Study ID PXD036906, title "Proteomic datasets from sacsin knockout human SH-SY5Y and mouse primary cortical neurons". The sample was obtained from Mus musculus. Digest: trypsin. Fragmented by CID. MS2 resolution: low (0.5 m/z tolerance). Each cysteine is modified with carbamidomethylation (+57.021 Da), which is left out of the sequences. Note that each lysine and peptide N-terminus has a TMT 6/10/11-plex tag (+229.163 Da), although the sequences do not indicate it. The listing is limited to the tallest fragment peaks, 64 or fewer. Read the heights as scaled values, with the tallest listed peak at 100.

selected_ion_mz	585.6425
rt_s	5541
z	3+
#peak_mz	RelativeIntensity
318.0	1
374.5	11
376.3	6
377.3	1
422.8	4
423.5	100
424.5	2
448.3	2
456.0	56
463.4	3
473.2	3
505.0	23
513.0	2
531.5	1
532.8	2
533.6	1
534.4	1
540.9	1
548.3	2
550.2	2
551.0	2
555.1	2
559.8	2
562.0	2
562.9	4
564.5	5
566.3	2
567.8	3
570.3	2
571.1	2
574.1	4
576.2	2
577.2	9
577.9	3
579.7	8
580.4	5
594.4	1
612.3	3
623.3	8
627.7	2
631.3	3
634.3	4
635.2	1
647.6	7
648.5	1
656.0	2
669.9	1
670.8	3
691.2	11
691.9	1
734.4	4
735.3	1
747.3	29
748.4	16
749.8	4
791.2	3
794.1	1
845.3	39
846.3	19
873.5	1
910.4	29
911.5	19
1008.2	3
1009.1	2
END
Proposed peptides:
#1 QLYIYPGCDAGIR: confident, 99%
Calculated monoisotopic mass: 1753.9024 Da; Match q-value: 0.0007; Protein match: Neurobeachin (Nbea, Q9EPN1); Residues: 2886-2898; Measured neutral mass: 1753.906 Da
Assigned peaks: y6 at 691.2, y7^2+ at 374.5, y8 at 845.3, y8^2+ at 423.5, y9^2+ at 505.0, b3 at 634.3, b4 at 747.3, b5 at 910.4, b5^2+ at 456.0, b11^2+ at 734.4, p-18^3+ at 579.7, b3 isotope at 635.2, b4 isotope at 748.4, y8 isotope at 846.3, b5 isotope at 911.5